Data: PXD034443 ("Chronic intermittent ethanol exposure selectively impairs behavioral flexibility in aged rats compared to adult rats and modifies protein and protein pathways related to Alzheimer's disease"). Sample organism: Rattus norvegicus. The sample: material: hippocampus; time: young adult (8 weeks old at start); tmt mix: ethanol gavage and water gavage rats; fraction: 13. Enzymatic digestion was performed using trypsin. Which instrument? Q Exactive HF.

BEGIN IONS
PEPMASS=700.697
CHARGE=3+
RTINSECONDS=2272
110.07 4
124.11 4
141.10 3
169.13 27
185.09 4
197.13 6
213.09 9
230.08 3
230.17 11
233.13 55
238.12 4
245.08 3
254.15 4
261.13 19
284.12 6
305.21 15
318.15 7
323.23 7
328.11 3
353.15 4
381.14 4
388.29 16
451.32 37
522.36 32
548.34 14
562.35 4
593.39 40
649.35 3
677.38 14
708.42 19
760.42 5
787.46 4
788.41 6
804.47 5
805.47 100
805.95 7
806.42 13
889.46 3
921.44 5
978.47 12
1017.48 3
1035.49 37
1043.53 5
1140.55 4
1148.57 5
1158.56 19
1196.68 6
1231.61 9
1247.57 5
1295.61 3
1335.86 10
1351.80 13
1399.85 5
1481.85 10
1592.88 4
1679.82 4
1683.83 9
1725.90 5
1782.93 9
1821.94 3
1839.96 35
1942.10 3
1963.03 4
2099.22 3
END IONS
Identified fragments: 451.32 y1; 522.36 y2; 593.39 y3; 708.42 y4; 805.47 y5; 1481.85 y8; 805.95 y9^2; 1725.90 y10; 1782.93 y11; 1839.96 y12; 261.13 b2; 318.15 b3; 1295.61 b9; 787.46 y5-18; 1592.88 y9-18; 1821.94 y12-18; 197.13 b2-64; 254.15 b3-64; 1231.61 b9-64; 233.13 a2; 185.09 int(DP-28); 213.09 int(DP); 230.08 int(GGD); 245.08 int(DE); 284.12 int(PDA); 328.11 int(DPD); 548.34 int(K(tmtpro)D); 562.35 int(EK(tmtpro)); 677.38 int(EK(tmtpro)D); 760.42 int(K(tmtpro)DPD); 806.42 int(DEEK(tmtpro)); 305.21 tag ion
Matches:
- M(ox)LGGDEEK(tmtpro)DPDAAK(tmtpro), probability 99%
Molecular formula: C76[13C]14H148N18[15N]4O32S
Calculated monoisotopic mass: 2099.0702 Da
Intensity explained: 66%
Protein: Complexin-1 (Cplx1, P63041)
Organism: Rattus norvegicus
Measured neutral mass: 2099.069 Da